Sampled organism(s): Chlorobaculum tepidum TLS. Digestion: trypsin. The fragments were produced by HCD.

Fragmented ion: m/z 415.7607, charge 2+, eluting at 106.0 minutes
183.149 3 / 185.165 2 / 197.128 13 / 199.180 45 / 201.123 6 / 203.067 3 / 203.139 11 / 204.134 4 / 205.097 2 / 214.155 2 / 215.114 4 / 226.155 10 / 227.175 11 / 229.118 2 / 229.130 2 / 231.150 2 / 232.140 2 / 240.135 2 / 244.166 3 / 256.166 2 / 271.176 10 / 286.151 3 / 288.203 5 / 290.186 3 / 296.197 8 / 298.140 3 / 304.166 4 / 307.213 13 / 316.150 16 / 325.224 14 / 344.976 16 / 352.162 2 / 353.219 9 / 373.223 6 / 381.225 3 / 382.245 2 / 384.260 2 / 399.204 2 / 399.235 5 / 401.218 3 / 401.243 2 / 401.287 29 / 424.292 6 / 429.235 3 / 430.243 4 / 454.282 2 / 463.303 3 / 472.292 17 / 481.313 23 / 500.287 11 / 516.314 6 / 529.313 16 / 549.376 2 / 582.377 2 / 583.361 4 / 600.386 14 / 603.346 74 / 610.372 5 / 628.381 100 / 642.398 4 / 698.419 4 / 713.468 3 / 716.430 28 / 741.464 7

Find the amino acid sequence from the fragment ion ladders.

A neutral mass of 829.507 Da follows from the precursor at m/z 415.7607 with charge 2+.

We read the b series from the N-terminus, starting from a proton (1.007):
b2 226.155: +225.148 = a mass that would fit K + P
b3 325.224: +99.069 = V
b4 424.292: +99.068 = V
b5 481.313: +57.021 = G
b6 628.381: +147.068 = F
b7 741.464: +113.083 = L/I
Mass difference, last b ion to MH+ minus H2O: 71.04 = A

So far the sequence reads [gap 225.148]VVGFLA, with masses in place of the unread parts. L stands for leucine or isoleucine, which have the same mass.

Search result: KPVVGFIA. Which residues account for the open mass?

225.148: KP, 225.148 by calculation
Calculated mass 829.506 Da; observed 829.507 Da.

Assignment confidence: very likely, 90%
Ion assignments:
* 203.139 = y2
* 204.134 = b4-NH3^2+
* 226.155 = b2
* 256.166 = internal VVG
* 296.197 = internal PVV
* 304.166 = internal VGF
* 307.213 = b3-H2O
* 325.224 = b3
* 353.219 = internal PVVG
* 424.292 = b4
* 463.303 = b5-H2O
* 481.313 = b5
* 500.287 = internal PVVGF
* 600.386 = a6
* 610.372 = b6-H2O
* 628.381 = b6
* 713.468 = a7
* 741.464 = b7
Probable co-eluting peptide: ILSDLIR/2 at m/z 415.26, with b2 227.175, y2 288.203, y3 401.287, b4 429.235, y4 516.314, y5 603.346, y6 716.430